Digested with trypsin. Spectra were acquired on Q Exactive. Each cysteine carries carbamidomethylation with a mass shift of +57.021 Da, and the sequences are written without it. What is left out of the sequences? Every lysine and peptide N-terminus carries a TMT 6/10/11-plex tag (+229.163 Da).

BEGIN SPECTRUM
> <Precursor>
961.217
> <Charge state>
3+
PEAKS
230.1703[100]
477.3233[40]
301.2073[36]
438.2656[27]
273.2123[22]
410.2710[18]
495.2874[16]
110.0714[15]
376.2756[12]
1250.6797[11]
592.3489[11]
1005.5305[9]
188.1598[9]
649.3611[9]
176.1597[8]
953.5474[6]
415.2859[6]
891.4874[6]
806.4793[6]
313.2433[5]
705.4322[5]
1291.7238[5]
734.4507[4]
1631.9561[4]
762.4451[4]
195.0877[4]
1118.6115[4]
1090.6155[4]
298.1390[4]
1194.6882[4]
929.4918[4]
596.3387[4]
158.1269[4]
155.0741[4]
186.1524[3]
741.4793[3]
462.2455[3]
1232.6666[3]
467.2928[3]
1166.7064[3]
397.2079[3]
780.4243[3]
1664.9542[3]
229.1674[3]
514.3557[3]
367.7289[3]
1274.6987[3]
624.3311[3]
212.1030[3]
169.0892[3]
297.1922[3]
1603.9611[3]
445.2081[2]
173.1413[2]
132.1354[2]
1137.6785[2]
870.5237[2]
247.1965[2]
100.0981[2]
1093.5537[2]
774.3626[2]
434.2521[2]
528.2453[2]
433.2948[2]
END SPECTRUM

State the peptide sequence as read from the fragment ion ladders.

The precursor appears at m/z 961.217 with charge 3+; its neutral mass is 2880.629 Da.

y ladder, starting at 19.018 for water plus a proton, read from the C-terminus:
y1 376.2756: +357.2578 = K(+229.16)
y2 477.3233: +101.0477 = T
y4 705.4322: +228.1089 = maybe D + L/I, or E + V, or M + P; order not shown
y5 806.4793: +101.0471 = T
y6 953.5474: +147.0681 = F
y? 1250.6797: +297.1323 = an open gap
y? 1664.9542: +414.2745 = maybe G + K(+229.16); order not shown
Gap from the last y ion to MH+: 1216.68 = an open gap

b ions: N-terminus first, starting mass one proton (1.007):
b1 301.2073: +300.2000 = A with the terminal +229.16
b2 438.2656: +137.0583 = H
b3 495.2874: +57.0218 = G
b5 649.3611: +154.0737 = maybe G + P; order not shown
b6 762.4451: +113.0840 = L/I
b7 891.4874: +129.0423 = E
b? 1005.5305: +114.0431 = perhaps N, or G + G
b? 1118.6115: +113.0810 = L/I
b? 1274.6987: +156.0872 = maybe R, or G + V; order not shown
b? 1631.9561: +357.2574 = K(+229.16)

Given the precursor mass, the b ion at 1118.6115 and the y ion at 1664.9542 break bonds that are 99.08 apart: V
Given the precursor mass, the b ion at 1274.6987 and the y ion at 1664.9542 break bonds that are 57.01 apart: G

Partial sequence: AHG[154.0737 Da]LE[114.0431 Da]LVGK[297.1323 Da]FT[228.1089 Da]TK. L stands for leucine or isoleucine, which have the same mass.

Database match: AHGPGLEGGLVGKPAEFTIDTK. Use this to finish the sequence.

Gap 154.0737 -> PG (154.074)
Gap 114.0431 -> GG (114.043)
Gap 297.1323 -> PAE (297.132)
Gap 228.1089 -> ID (228.111)
Whole peptide: calculated 2880.632 Da, measured 2880.629.

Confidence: very high, 99%
What each peak is: y1 (376.2756), y2 (477.3233), y4 (705.4322), y5 (806.4793), y6 (953.5474), y9 (1250.6797), y11 (1664.9542), b1 (301.2073), b2 (438.2656), b3 (495.2874), b5 (649.3611), b6 (762.4451), b7 (891.4874), b9 (1005.5305), b10 (1118.6115), b12 (1274.6987), b13 (1631.9561), y9-H2O (1232.6666), a1 (273.2123), a2 (410.2710), a3 (467.2928), a6 (734.4507), a10 (1090.6155), a13 (1603.9611), HG internal (195.0877), GPG internal (212.1030), PAE internal (298.1390), PGLE internal (397.2079), GK internal (415.2859), PAEF internal (445.2081), VGK internal (514.3557), imm(H) (110.0714), tag ion (230.1703)